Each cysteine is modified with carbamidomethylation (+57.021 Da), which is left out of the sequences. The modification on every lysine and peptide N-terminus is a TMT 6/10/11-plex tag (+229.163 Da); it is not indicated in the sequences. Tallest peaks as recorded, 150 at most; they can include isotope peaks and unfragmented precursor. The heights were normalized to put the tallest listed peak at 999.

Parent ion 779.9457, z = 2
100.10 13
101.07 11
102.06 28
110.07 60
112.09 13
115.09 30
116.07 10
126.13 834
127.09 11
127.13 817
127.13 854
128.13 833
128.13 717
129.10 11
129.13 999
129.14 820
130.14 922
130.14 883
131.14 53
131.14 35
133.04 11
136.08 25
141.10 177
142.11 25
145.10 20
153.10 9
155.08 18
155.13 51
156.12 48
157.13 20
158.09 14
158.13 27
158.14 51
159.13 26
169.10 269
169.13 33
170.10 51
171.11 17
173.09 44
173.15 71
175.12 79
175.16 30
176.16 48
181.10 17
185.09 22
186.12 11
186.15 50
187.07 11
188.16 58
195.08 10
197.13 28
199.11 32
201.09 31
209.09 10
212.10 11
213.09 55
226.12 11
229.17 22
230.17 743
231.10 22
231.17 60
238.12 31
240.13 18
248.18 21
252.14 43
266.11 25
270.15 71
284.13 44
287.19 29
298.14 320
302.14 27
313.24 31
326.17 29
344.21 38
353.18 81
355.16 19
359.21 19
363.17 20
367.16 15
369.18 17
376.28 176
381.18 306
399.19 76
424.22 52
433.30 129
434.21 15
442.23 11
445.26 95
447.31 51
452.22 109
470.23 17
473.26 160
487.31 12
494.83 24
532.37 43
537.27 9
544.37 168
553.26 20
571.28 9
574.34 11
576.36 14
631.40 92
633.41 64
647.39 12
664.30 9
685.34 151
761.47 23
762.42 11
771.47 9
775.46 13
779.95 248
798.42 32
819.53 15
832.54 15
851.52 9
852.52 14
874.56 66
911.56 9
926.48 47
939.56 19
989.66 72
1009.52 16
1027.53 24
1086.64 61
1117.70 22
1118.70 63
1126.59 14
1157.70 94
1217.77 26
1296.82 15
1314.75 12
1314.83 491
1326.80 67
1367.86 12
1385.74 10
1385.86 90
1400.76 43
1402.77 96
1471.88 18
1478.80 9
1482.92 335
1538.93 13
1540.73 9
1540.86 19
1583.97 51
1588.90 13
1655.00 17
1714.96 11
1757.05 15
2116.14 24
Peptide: GGEPDLQTVGK
Chance of being right: 0.99
Modifications: only the fixed ones; Monoisotopic mass: 1557.8768 Da; Explained intensity: 65%; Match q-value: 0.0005; Protein: Nucleolar GTP-binding protein 2 (GNL2, Q13823); Protein's organism: Homo sapiens; Precursor neutral mass: 1557.877 Da; Order not fixed by the main ion series: P4-D5
Fragment ions: tag reporter (129.13) | tag reporter (130.14) | tag reporter (130.14) | tag reporter (127.13) | tag reporter (126.13) | tag reporter (128.13) | tag reporter (129.14) | tag reporter (127.13) | intact tag (230.17) | tag reporter (128.13) | parent(2+) (779.95) | y(1) (376.28) | b(3) (473.26) | b(5) (685.34) | y(2) (433.30) | a(3) (445.26) | y(6) (874.56) | y(4) (633.41) | y(8) (1086.64) | intact tag isotope (231.17) | tag reporter (131.14) | b(7) (926.48) | y(3) (532.37) | b(2) (344.21) | tag reporter (131.14) | b(6) (798.42) | b(1) (287.19) | immonium E (102.06) | b(8) (1027.53) | y(5) (761.47) | b(8)-H2O (1009.52) | b(9) (1126.59) | immonium Q (101.07)

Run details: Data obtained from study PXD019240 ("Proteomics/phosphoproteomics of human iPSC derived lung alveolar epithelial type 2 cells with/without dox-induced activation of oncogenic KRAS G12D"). The material is from Homo sapiens. Sample details: strain: iPSC line with NKX2-1 GFP and SFTPC tdTomato reporters; material: iPSC-derived alveolar epithelial type 2 cells; genotype: doxycycline-inducible KRAS G12D in AAVS1; extract: whole proteome; tmt mix: doxycycline vs vehicle. Protease used: trypsin. The instrument in this experiment was Q Exactive HF-X. Peaks come from MaxQuant's processed lists, in which most multiply charged fragments are given as 1+.